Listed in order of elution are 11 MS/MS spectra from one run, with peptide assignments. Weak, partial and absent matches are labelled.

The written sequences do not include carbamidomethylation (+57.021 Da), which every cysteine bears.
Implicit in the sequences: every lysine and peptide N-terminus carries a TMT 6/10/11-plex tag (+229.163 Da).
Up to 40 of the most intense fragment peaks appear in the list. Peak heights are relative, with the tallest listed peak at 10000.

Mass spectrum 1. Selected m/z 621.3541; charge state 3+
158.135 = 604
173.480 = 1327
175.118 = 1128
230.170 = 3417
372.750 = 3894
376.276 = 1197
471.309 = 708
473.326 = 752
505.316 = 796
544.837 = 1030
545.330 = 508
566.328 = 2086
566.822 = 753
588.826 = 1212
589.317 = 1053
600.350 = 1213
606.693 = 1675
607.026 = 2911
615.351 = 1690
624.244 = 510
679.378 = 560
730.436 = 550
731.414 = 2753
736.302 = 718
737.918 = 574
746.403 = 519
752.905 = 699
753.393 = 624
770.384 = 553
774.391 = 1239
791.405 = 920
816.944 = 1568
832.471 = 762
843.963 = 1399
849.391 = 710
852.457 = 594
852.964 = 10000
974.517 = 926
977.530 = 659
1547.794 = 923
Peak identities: 230.170 intact tag, 731.414 y4, 566.328 b6(2+), 615.351 parent-H2O(3+), 774.391 b5, 600.350 y6-H2O(2+), 376.276 y1, 544.837 y5(2+), 505.316 y2, 737.918 y8(2+), 679.378 b8(2+)
Peptide call: GTEQEKPEEK
Probability: 0.70
Next best: anything else (confidence 0.30)

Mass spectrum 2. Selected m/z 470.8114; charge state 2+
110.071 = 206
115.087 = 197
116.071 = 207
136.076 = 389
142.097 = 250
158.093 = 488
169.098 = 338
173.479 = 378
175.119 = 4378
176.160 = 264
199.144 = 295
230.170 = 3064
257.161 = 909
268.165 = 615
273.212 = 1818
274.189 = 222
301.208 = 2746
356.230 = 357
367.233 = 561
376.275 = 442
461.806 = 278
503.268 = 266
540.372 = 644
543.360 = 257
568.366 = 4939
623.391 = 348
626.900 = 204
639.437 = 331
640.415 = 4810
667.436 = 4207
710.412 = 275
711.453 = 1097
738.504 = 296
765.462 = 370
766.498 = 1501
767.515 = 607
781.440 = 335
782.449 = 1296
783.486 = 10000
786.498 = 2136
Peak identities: 568.366 b4, 640.415 y6, 175.119 y1, 667.436 b5, 230.170 intact tag, 301.208 b1, 273.212 a1, 766.498 b6, 257.161 y2-NH3, 540.372 a4, 268.165 internal PAV, 367.233 internal PAVV, 158.093 y1-NH3, 356.230 y3-NH3, 623.391 y6-NH3, 169.098 internal PA, 639.437 a5, 738.504 a6, 199.144 internal VV, 461.806 parent-H2O(2+), 543.360 y5, 274.189 y2
Peptide call: APAVVVR
Probability: 0.75
Next best: anything else (confidence 0.25)

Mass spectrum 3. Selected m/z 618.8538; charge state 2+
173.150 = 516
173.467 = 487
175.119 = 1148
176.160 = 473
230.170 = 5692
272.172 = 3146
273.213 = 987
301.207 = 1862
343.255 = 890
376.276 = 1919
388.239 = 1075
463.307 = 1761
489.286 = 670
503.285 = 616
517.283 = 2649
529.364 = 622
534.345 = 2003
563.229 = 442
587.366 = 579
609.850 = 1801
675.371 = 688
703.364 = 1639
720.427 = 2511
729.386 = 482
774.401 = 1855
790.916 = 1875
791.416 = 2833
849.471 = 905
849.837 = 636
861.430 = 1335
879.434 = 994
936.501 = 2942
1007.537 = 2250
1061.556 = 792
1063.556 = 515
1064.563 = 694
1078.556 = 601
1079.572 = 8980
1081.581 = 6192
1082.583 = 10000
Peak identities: 230.170 intact tag, 936.501 y6, 517.283 b3, 720.427 y4, 534.345 y3, 376.276 y1, 301.207 b1, 774.401 b5, 609.850 parent-H2O(2+), 463.307 y2, 703.364 b4, 861.430 b6, 388.239 b2, 273.213 a1, 849.471 y5, 675.371 a4, 489.286 a3
Peptide call: ASEWASK
Probability: 0.95
Elemental formula: C50[13C]8H91N11[15N]2O16; Cleavages seen: 6 of 6; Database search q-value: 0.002

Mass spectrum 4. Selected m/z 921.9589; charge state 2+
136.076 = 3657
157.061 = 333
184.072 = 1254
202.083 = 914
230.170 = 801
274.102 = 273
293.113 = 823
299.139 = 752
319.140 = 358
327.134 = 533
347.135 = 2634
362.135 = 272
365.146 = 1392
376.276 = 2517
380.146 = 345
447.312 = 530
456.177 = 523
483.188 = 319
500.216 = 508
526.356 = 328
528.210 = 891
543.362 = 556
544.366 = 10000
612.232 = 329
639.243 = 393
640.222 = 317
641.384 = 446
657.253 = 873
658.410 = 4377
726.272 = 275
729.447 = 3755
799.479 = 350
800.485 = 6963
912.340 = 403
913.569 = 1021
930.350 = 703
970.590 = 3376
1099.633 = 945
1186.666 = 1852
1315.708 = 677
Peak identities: none
Peptide call: unidentified

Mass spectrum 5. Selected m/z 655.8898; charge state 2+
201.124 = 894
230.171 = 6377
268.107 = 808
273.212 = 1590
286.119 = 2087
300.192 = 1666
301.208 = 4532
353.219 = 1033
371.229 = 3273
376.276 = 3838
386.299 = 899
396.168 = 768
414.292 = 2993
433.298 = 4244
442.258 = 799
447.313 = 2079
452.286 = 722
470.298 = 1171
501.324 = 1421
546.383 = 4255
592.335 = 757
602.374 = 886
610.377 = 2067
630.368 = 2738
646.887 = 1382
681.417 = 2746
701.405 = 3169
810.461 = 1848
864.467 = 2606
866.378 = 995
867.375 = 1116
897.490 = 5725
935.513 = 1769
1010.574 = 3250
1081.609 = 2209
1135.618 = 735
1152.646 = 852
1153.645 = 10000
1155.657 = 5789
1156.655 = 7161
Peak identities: 230.171 intact tag, 897.490 y6, 301.208 b1, 376.276 y1, 1010.574 y7, 701.405 b5, 414.292 b2, 681.417 y4, 630.368 b4, 864.467 b6, 447.313 y2, 610.377 y3, 810.461 y5, 935.513 b7, 273.212 a1, 501.324 b3, 646.887 parent-H2O(2+), 386.299 a2, 201.124 internal IS, 602.374 a4
Peptide call: AISEAYAK
Probability: 0.99
Elemental formula: C54[13C]8H101N11[15N]2O17; Cleavages seen: 7 of 7; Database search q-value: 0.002

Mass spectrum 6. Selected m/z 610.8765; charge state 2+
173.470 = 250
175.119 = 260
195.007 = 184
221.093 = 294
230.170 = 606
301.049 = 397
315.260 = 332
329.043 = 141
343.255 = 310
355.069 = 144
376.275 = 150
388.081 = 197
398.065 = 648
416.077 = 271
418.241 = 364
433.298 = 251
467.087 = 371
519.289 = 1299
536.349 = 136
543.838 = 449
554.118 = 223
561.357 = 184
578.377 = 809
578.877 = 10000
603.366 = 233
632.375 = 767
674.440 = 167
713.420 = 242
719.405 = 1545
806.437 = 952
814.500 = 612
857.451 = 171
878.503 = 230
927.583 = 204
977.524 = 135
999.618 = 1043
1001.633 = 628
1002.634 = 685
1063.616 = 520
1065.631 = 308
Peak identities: 578.877 parent-CH4SO(2+), 814.500 y6-CH4SO, 230.170 intact tag, 315.260 a1, 343.255 b1, 433.298 y2, 878.503 y6, 561.357 y3, 674.440 y4, 376.275 y1
Peptide call: IGM[Oxidation]LQGK
Probability: 0.85
Next best: anything else (confidence 0.15)
Elemental formula: C48[13C]8H99N11[15N]2O14S; Cleavages seen: 5 of 6; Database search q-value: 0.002

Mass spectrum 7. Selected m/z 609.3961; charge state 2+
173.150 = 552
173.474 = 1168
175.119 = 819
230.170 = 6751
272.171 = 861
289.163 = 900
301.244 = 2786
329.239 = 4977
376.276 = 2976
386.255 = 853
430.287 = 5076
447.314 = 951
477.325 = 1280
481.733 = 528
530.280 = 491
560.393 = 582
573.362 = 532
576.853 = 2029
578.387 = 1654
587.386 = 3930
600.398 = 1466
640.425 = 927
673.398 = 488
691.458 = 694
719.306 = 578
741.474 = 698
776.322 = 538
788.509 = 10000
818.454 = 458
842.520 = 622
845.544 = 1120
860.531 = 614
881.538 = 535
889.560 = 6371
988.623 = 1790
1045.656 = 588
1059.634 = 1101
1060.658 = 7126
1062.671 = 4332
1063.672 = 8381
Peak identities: 788.509 y5, 230.170 intact tag, 889.560 y6, 430.287 b2, 329.239 b1, 376.276 y1, 301.244 a1, 600.398 parent-H2O(2+), 477.325 y2, 640.425 b4, 741.474 b5, 691.458 y4, 842.520 b6
Peptide call: VTPLTTK
Probability: 0.90
Elemental formula: C50[13C]8H102N10[15N]2O15; Cleavages seen: 6 of 6; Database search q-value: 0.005

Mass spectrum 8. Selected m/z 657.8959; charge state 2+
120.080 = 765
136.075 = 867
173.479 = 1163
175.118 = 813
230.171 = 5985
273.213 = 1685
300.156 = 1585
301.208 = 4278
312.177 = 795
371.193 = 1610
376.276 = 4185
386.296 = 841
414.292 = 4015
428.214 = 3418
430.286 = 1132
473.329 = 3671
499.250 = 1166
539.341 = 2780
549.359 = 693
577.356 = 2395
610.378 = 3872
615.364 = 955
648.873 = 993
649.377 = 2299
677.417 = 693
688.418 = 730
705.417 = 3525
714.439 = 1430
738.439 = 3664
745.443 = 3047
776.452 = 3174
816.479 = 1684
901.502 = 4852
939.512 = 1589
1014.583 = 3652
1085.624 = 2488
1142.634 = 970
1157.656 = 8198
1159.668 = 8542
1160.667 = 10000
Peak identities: 230.171 intact tag, 901.502 y5, 301.208 b1, 376.276 y1, 414.292 b2, 610.378 y3, 738.439 y4, 1014.583 y6, 705.417 b4, 776.452 b5, 539.341 y2, 577.356 b3, 649.377 parent-NH3(2+), 273.213 a1, 939.512 b6, 136.075 immonium Y, 386.296 a2, 677.417 a4, 549.359 a3
Peptide call: ALYQAYK
Probability: 0.95
Elemental formula: C57[13C]8H101N11[15N]2O15; Cleavages seen: 6 of 6; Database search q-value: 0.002

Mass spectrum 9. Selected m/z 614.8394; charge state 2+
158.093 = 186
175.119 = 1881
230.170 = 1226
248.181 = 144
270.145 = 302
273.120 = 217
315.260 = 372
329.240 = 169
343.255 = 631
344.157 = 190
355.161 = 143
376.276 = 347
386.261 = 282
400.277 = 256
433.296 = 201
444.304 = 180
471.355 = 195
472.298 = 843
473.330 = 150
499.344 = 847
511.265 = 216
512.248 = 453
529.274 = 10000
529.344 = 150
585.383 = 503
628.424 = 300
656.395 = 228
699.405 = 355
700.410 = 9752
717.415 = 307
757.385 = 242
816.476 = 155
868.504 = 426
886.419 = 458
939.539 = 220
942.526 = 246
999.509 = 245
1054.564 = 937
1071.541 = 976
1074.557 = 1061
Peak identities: 529.274 y5, 700.410 b4, 175.119 y1, 230.170 intact tag, 1054.564 b8, 472.298 b2, 343.255 b1, 585.383 b3, 512.248 y5-NH3, 868.504 b6, 315.260 a1, 757.385 y7, 939.539 b7, 273.120 y2-NH3, 511.265 y5-H2O, 344.157 y3-NH3, 158.093 y1-NH3, 444.304 a2, 355.161 internal DPAA
Peptide call: LELDPAADR
Probability: 0.95
Elemental formula: C50[13C]4H90N13[15N]O18; Cleavages seen: 7 of 8; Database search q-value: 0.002

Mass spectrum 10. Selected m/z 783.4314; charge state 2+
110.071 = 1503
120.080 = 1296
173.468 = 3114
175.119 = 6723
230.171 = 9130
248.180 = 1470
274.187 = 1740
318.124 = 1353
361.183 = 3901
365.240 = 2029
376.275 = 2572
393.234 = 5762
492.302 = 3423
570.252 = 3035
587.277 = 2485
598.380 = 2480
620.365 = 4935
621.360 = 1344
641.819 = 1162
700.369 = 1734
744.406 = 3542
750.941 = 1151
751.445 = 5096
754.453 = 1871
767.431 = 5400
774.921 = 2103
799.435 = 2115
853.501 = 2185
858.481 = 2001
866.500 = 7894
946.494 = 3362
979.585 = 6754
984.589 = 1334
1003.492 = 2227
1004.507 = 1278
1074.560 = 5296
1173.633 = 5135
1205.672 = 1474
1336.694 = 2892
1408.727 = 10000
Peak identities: 230.171 intact tag, 866.500 b5, 979.585 b6, 175.119 y1, 393.234 b1, 767.431 b4, 1074.560 y9, 1173.633 y10, 620.365 b3, 361.183 y3, 492.302 b2, 946.494 y8, 570.252 y5-NH3, 587.277 y5, 799.435 y7, 774.921 parent-NH3(2+), 365.240 a1, 700.369 y6, 1205.672 b8, 120.080 immonium F
Peptide call: YVQFVLPEGER
Probability: 0.99
Elemental formula: C70[13C]4H113N16[15N]O20; Cleavages seen: 8 of 10; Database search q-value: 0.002

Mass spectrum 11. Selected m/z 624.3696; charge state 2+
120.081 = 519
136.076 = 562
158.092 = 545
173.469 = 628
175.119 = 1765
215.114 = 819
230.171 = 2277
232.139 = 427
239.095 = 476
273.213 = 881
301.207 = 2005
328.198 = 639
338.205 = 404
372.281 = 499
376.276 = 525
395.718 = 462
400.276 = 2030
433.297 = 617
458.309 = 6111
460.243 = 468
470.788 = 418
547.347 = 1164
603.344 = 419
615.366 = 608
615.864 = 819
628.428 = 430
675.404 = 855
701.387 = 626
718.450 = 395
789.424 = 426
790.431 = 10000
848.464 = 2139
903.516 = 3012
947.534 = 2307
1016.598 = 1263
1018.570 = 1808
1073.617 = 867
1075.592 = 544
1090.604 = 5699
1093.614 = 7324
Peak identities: 790.431 b5, 458.309 y4, 903.516 b6, 947.534 y8, 230.171 intact tag, 848.464 y7, 400.276 b2, 301.207 b1, 175.119 y1, 1016.598 b7, 547.347 b3, 273.213 a1, 1073.617 b8, 675.404 b4, 215.114 y2-NH3, 615.864 parent-H2O(2+) M+1, 328.198 y3-NH3, 615.366 parent-H2O(2+), 158.092 y1-NH3, 120.081 immonium F, 372.281 a2, 232.139 y2
Peptide call: AVFQDLLGR
Probability: 0.99
Elemental formula: C54[13C]4H95N14[15N]O15; Cleavages seen: 8 of 8; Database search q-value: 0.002

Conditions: Species: Chlamydomonas reinhardtii. Experimental condition: material: extracellular vesicles from culture medium. For digestion, trypsin was used. Setup: Orbitrap Fusion, HCD.